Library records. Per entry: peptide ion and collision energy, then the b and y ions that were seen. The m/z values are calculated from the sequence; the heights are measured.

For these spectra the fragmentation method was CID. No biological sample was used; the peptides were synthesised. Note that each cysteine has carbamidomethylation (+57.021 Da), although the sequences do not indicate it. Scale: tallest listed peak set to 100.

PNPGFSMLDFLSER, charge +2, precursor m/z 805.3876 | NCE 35
699.840 ... 100 y12²⁺
1398.672 ... 31 y12
1097.530 ... 16 y9
651.313 ... 11 y11²⁺
651.346 ... 11 y5
766.373 ... 8 y6
879.457 ... 8 y7
959.429 ... 6 b9
1010.498 ... 6 y8
756.861 ... 5 y13²⁺
1244.598 ... 4 y10
391.194 ... 4 y3
513.246 ... 3 b5
731.318 ... 2 b7
1301.620 ... 2 y11
504.278 ... 2 y4
844.402 ... 2 b8
1219.582 ... 2 b11
600.278 ... 2 b6
1106.498 ... 1 b10
304.162 ... 1 y2
1435.656 ... 1 b13
366.177 ... 1 b4
1512.715 ... 1 y13
1306.614 ... 1 b12
309.156 ... 1 b3
549.268 ... 1 y9²⁺
622.803 ... 1 y10²⁺
440.232 ... 1 y7²⁺

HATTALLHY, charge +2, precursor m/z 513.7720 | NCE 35
423.235 ... 100 b8²⁺
708.404 ... 64 b7
818.441 ... 44 y7
319.140 ... 36 y2
209.103 ... 34 b2
432.224 ... 24 y3
595.320 ... 15 b6
409.724 ... 14 y7²⁺
889.478 ... 13 y8
717.393 ... 9 y6
310.151 ... 4 b3
482.236 ... 4 b5
616.345 ... 3 y5
182.081 ... 3 y1
845.463 ... 2 b8
545.308 ... 2 y4
411.199 ... 1 b4
273.158 ... 1 y4²⁺
354.706 ... 1 b7²⁺
445.243 ... 1 y8²⁺
298.164 ... 1 b6²⁺
206.103 ... 1 b4²⁺

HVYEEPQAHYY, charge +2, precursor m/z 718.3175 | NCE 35
1199.500 ... 100 y9
546.249 ... 72 b9²⁺
627.781 ... 57 b10²⁺
778.352 ... 39 y6
954.432 ... 33 b8
237.135 ... 32 b2
658.283 ... 29 b5
482.203 ... 15 y3
1036.437 ... 14 y8
1091.490 ... 10 b9
529.241 ... 10 b4
1298.569 ... 10 y10
907.394 ... 9 y7
883.394 ... 9 b7
345.145 ... 6 y2
400.198 ... 5 b3
553.241 ... 5 y4
477.719 ... 2 b8²⁺
442.201 ... 1 b7²⁺
681.299 ... 1 y5
649.788 ... 1 y10²⁺
755.336 ... 1 b6
600.254 ... 1 y9²⁺
454.201 ... 1 y7²⁺
389.680 ... 1 y6²⁺
341.153 ... 1 y5²⁺
378.172 ... 1 b6²⁺
1254.554 ... 1 b10

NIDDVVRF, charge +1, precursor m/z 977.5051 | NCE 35
635.351 ... 100 y5
520.324 ... 62 y4
812.426 ... 35 b7
750.378 ... 7 y6
557.257 ... 7 b5
656.325 ... 6 b6
421.256 ... 6 y3
458.188 ... 6 b4
863.462 ... 1 y7
322.187 ... 1 y2

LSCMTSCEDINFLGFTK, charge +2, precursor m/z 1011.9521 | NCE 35
826.446 ... 100 y7
1430.662 ... 82 y12
452.250 ... 60 y4
1343.630 ... 55 y11
1531.710 ... 51 y13
911.894 ... 49 y15²⁺
1054.557 ... 48 y9
712.403 ... 45 y6
1183.599 ... 42 y10
565.334 ... 40 y5
1571.654 ... 32 b13
939.530 ... 29 y8
1197.458 ... 25 b10
1311.501 ... 20 b11
1458.570 ... 18 b12
1084.374 ... 18 b9
969.347 ... 16 b8
1775.744 ... 14 b15
1662.750 ... 13 y14
593.242 ... 10 b5
395.229 ... 10 y3
955.410 ... 8 y16²⁺
361.154 ... 7 b3
840.305 ... 7 b7
1876.791 ... 7 b16
492.194 ... 6 b4
1628.675 ... 6 b14
680.274 ... 5 b6
831.879 ... 2 y14²⁺
766.359 ... 2 y13²⁺
470.269 ... 1 y8²⁺
672.319 ... 1 y11²⁺
592.303 ... 1 y10²⁺

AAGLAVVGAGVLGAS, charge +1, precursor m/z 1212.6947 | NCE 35
1107.652 ... 100 b14
979.594 ... 57 b12
866.509 ... 50 b11
1036.615 ... 38 b13
767.441 ... 20 b10
631.341 ... 15 y8
730.409 ... 12 y9
710.420 ... 12 b9
639.382 ... 5 b8
582.361 ... 5 b7
829.478 ... 3 y10
1070.620 ... 3 y13
483.293 ... 3 b6
900.515 ... 2 y11
384.224 ... 1 b5
574.320 ... 1 y7
1013.599 ... 1 y12
503.282 ... 1 y6
347.193 ... 1 y4
1141.658 ... 1 y14
446.261 ... 1 y5

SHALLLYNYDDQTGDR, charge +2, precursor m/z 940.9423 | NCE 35
1246.497 ... 100 y10
1359.581 ... 74 y11
1083.434 ... 65 y9
635.388 ... 49 b6
798.451 ... 38 b7
969.391 ... 37 y8
522.303 ... 32 b5
1472.665 ... 23 y12
806.328 ... 21 y7
1190.584 ... 20 b10
912.494 ... 17 b8
691.301 ... 16 y6
1585.749 ... 15 y13
1075.557 ... 14 b9
296.135 ... 13 b3
897.426 ... 12 y15²⁺
409.219 ... 12 b4
1656.786 ... 11 y14
576.274 ... 10 y5
1433.670 ... 7 b12
828.897 ... 5 y14²⁺
448.215 ... 5 y4
736.836 ... 5 y12²⁺
653.309 ... 5 b11²⁺
1305.611 ... 4 b11
538.282 ... 4 b9²⁺
542.221 ... 3 y9²⁺
796.373 ... 3 b14²⁺
347.167 ... 3 y3
717.338 ... 3 b12²⁺
680.294 ... 2 y11²⁺
767.862 ... 2 b13²⁺
595.796 ... 2 b10²⁺
290.146 ... 1 y2
793.378 ... 1 y13²⁺
485.199 ... 1 y8²⁺

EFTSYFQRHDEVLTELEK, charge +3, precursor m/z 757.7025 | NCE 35
997.995 ... 100 y16²⁺
998.476 ... 100 b16²⁺
822.423 ... 63 y13²⁺
947.471 ... 58 y15²⁺
1062.997 ... 34 b17²⁺
903.955 ... 31 y14²⁺
732.414 ... 29 y6
748.889 ... 27 y12²⁺
656.291 ... 24 b10²⁺
960.525 ... 23 y8
684.859 ... 23 y11²⁺
941.934 ... 20 b15²⁺
720.813 ... 19 b11²⁺
831.482 ... 17 y7
1075.552 ... 17 y9
619.330 ... 14 y5
389.239 ... 12 y3
598.778 ... 10 b9²⁺
770.347 ... 8 b12²⁺
606.809 ... 5 y10²⁺
826.889 ... 5 b13²⁺
277.118 ... 5 b2
518.282 ... 4 y4
1212.611 ... 4 y10
1071.529 ... 4 y17²⁺
877.413 ... 4 b14²⁺
1059.489 ... 4 b8
276.155 ... 3 y2
378.166 ... 3 b3
628.261 ... 2 b5
538.280 ... 2 y9²⁺
1196.548 ... 1 b9
1368.712 ... 1 y11
465.198 ... 1 b4
530.248 ... 1 b8²⁺
1311.575 ... 1 b10
775.330 ... 1 b6
416.245 ... 1 y7²⁺
1652.770 ... 1 b13
1539.686 ... 1 b12
310.169 ... 1 y5²⁺
1496.770 ... 1 y12

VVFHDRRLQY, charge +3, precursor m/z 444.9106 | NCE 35
567.794 ... 100 y8²⁺
617.328 ... 11 y9²⁺
199.144 ... 4 b2
368.217 ... 4 y5²⁺
494.260 ... 3 y7²⁺
576.325 ... 1 b9²⁺
425.730 ... 1 y6²⁺
598.298 ... 1 b5
735.426 ... 1 y5
182.081 ... 1 y1
483.271 ... 1 b4
346.213 ... 1 b3
455.754 ... 1 b7²⁺
423.224 ... 1 y3
512.296 ... 1 b8²⁺
579.325 ... 1 y4
377.703 ... 1 b6²⁺
242.139 ... 1 b4²⁺
310.140 ... 1 y2
850.453 ... 1 y6
299.653 ... 1 b5²⁺
290.166 ... 1 y4²⁺

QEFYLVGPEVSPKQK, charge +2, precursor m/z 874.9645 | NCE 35
969.536 ... 100 y9
1068.605 ... 33 y10
912.515 ... 24 y8
746.414 ... 15 y13²⁺
500.319 ... 12 y4
1181.689 ... 12 y11
587.351 ... 11 y5
780.393 ... 11 b6
686.420 ... 6 y6
1344.752 ... 6 y12
681.324 ... 5 b5
405.177 ... 5 b3
1162.578 ... 4 b10
1249.610 ... 4 b11
801.912 ... 4 b14²⁺
837.414 ... 3 b7
591.348 ... 3 y11²⁺
1491.821 ... 3 y13
568.240 ... 3 b4
1063.510 ... 2 b9
1346.663 ... 2 b12
672.880 ... 2 y12²⁺
258.108 ... 1 b2
1474.758 ... 1 b13
403.266 ... 1 y3
810.935 ... 1 y14²⁺
815.462 ... 1 y7
275.171 ... 1 y2
485.272 ... 1 y9²⁺
1602.816 ... 1 b14
1620.863 ... 1 y14
934.467 ... 1 b8
408.235 ... 1 y7²⁺